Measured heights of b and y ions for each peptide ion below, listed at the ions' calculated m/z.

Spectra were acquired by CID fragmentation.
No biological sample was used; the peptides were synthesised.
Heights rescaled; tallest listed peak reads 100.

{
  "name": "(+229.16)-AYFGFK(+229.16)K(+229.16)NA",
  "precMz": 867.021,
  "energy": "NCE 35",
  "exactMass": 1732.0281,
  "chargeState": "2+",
  "mz": [301.207, 459.810, 464.271, 533.345, 561.356, 561.855, 611.339, 635.390, 668.361, 716.921, 765.476, 815.429, 822.497, 918.614, 1065.682, 1122.703, 1172.687, 1269.772, 1432.835],
  "intensity": [37, 6, 41, 8, 33, 23, 24, 22, 17, 67, 100, 33, 65, 27, 13, 69, 19, 34, 23],
  "ann": ["b1+", "y4++", "b2+", "y5++", "y3+", "y6++", "b3+", "y7++", "b4+", "y8++", "b7++", "b5+", "b8++", "y4+", "y5+", "y6+", "b6+", "y7+", "y8+"]
}

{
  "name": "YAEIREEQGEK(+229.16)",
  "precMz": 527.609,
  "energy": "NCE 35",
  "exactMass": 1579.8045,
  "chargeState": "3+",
  "mz": [235.108, 345.703, 364.150, 376.276, 446.214, 474.745, 477.234, 505.318, 510.243, 538.754, 552.796, 562.340, 603.275, 609.338, 633.336, 673.859, 690.398, 709.378, 762.378, 891.421],
  "intensity": [13, 3, 6, 15, 4, 2, 3, 7, 16, 2, 18, 22, 7, 27, 2, 100, 3, 21, 1, 3],
  "ann": ["b2+", "y4++", "b3+", "y1+", "b7++", "y6++", "b4+", "y2+", "b8++", "b9++", "y7++", "y3+", "b10++", "y8++", "b5+", "y9++", "y4+", "y10++", "b6+", "b7+"]
}

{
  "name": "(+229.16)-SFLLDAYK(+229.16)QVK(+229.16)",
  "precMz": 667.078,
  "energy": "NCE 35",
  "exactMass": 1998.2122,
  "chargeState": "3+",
  "mz": [317.202, 376.276, 464.271, 475.344, 480.834, 562.366, 577.355, 597.884, 603.403, 655.398, 690.439, 698.916, 711.940, 762.945, 768.482, 805.466, 812.479, 842.016, 876.503, 1039.566],
  "intensity": [2, 8, 3, 4, 5, 4, 6, 100, 5, 5, 3, 5, 6, 7, 5, 37, 8, 9, 2, 3],
  "ann": ["b1+", "y1+", "b2+", "y2+", "y4++", "y5++", "b3+", "y6++", "y3+", "y7++", "b4+", "b8++", "y8++", "b9++", "y9++", "b5+", "b10++", "y10++", "b6+", "b7+"]
}

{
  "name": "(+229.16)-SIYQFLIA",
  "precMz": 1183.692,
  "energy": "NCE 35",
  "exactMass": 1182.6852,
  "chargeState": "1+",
  "mz": [430.286, 593.350, 721.408, 868.477, 981.561, 1094.645],
  "intensity": [3, 6, 18, 37, 81, 100],
  "ann": ["b2+", "b3+", "b4+", "b5+", "b6+", "b7+"]
}

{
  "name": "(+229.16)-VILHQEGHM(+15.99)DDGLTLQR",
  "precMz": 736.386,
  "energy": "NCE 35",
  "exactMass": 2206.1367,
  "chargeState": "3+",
  "mz": [329.239, 410.766, 416.262, 442.323, 475.287, 503.798, 517.309, 555.407, 572.327, 601.285, 629.796, 630.393, 645.845, 687.415, 692.466, 694.317, 703.358, 758.346, 760.872, 789.383, 802.442, 820.524, 826.876, 845.925, 917.469, 939.960, 949.567, 1006.588, 1017.020, 1064.504, 1258.584],
  "intensity": [12, 19, 6, 12, 25, 25, 12, 38, 56, 19, 19, 25, 25, 100, 56, 25, 31, 6, 69, 6, 38, 25, 12, 12, 38, 12, 38, 25, 12, 31, 6],
  "ann": ["b1+", "b5++", "y3+", "b2+", "b6++", "b7++", "y4+", "b3+", "b8++", "y10++", "y11++", "y5+", "b9++", "y6+", "b4+", "y12++", "b10++", "y13++", "b11++", "b12++", "y7+", "b5+", "y14++", "b13++", "y8+", "y16++", "b6+", "b7+", "b16++", "y9+", "y11+"]
}

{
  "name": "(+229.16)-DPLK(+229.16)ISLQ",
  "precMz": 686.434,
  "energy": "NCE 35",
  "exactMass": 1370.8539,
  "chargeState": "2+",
  "mz": [260.160, 345.197, 347.193, 442.250, 456.800, 513.342, 514.339, 555.334, 556.858, 613.400, 817.534, 912.592, 930.619, 1025.676, 1027.671, 1112.708, 1225.792],
  "intensity": [1, 78, 2, 5, 25, 44, 11, 4, 97, 98, 7, 5, 1, 4, 100, 3, 2],
  "ann": ["y2+", "b1+", "y3+", "b2+", "b4++", "b5++", "y7++", "b3+", "b6++", "b7++", "y5+", "b4+", "y6+", "b5+", "y7+", "b6+", "b7+"]
}

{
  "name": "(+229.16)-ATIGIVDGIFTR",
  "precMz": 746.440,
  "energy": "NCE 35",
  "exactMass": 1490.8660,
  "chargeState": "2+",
  "mz": [301.207, 402.255, 423.235, 515.339, 572.361, 593.341, 685.445, 708.367, 784.513, 807.436, 899.540, 920.520, 956.561, 977.541, 1069.646, 1090.625, 1191.673, 1216.714, 1317.762],
  "intensity": [6, 11, 2, 10, 9, 100, 14, 5, 8, 6, 79, 3, 8, 20, 10, 7, 11, 3, 3],
  "ann": ["b1+", "b2+", "y3+", "b3+", "b4+", "y5+", "b5+", "y6+", "b6+", "y7+", "b7+", "y8+", "b8+", "y9+", "b9+", "y10+", "y11+", "b10+", "b11+"]
}

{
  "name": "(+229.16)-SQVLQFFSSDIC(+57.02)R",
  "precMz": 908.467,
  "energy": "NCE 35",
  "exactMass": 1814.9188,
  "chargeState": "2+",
  "mz": [317.202, 335.150, 445.261, 448.234, 516.234, 544.329, 563.261, 650.293, 657.413, 737.325, 785.472, 884.393, 932.540, 1031.462, 1079.609, 1159.520, 1166.641, 1253.673, 1272.604, 1368.700, 1371.673, 1481.784, 1499.731, 1641.814],
  "intensity": [13, 5, 48, 94, 29, 63, 8, 14, 61, 32, 81, 45, 42, 59, 37, 48, 15, 6, 74, 100, 25, 15, 16, 15],
  "ann": ["b1+", "y2+", "b2+", "y3+", "y8++", "b3+", "y4+", "y5+", "b4+", "y6+", "b5+", "y7+", "b6+", "y8+", "b7+", "y9+", "b8+", "b9+", "y10+", "b10+", "y11+", "b11+", "y12+", "b12+"]
}

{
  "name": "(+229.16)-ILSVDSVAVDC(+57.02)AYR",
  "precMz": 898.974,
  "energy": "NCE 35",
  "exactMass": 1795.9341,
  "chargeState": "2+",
  "mz": [338.182, 343.254, 427.695, 456.338, 578.259, 671.309, 727.851, 757.466, 783.345, 844.498, 854.383, 943.566, 953.451, 1014.603, 1040.483, 1113.672, 1155.510, 1228.699, 1254.578, 1341.610, 1388.729, 1454.694, 1459.766, 1622.830],
  "intensity": [1, 31, 1, 28, 1, 1, 1, 100, 11, 16, 36, 20, 8, 26, 100, 18, 32, 61, 18, 41, 3, 53, 4, 8],
  "ann": ["y2+", "b1+", "y7++", "b2+", "y10++", "y12++", "y13++", "b5+", "y6+", "b6+", "y7+", "b7+", "y8+", "b8+", "y9+", "b9+", "y10+", "b10+", "y11+", "y12+", "b11+", "y13+", "b12+", "b13+"]
}

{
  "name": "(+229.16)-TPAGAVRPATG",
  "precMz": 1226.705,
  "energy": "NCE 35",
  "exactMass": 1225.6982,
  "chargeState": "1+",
  "mz": [499.308, 501.278, 556.329, 600.346, 627.366, 671.383, 726.435, 728.405, 799.442, 882.536, 896.495, 979.589, 1050.626, 1151.673],
  "intensity": [9, 4, 18, 4, 44, 3, 54, 13, 5, 100, 48, 12, 9, 21],
  "ann": ["b3+", "y5+", "b4+", "y6+", "b5+", "y7+", "b6+", "y8+", "y9+", "b7+", "y10+", "b8+", "b9+", "b10+"]
}

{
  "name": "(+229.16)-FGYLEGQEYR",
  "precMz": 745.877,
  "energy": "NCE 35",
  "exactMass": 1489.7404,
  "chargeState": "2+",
  "mz": [338.182, 377.239, 434.260, 467.225, 595.283, 597.323, 652.305, 710.407, 781.348, 839.450, 894.432, 896.472, 1024.530, 1057.495, 1114.516, 1153.573, 1316.636],
  "intensity": [75, 20, 14, 3, 1, 31, 78, 32, 15, 84, 19, 11, 23, 12, 50, 100, 23],
  "ann": ["y2+", "b1+", "b2+", "y3+", "y4+", "b3+", "y5+", "b4+", "y6+", "b5+", "y7+", "b6+", "b7+", "y8+", "y9+", "b8+", "b9+"]
}

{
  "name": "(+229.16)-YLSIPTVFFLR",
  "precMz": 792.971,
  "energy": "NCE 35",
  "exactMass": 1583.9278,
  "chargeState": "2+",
  "mz": [393.234, 435.271, 506.318, 582.340, 593.350, 681.408, 706.434, 782.456, 803.486, 879.509, 904.534, 992.593, 1003.603, 1079.625, 1150.671, 1192.709, 1297.739, 1410.823],
  "intensity": [33, 2, 25, 5, 49, 4, 45, 2, 2, 100, 10, 25, 15, 61, 11, 53, 6, 7],
  "ann": ["b1+", "y3+", "b2+", "y4+", "b3+", "y5+", "b4+", "y6+", "b5+", "y7+", "b6+", "y8+", "b7+", "y9+", "b8+", "y10+", "b9+", "b10+"]
}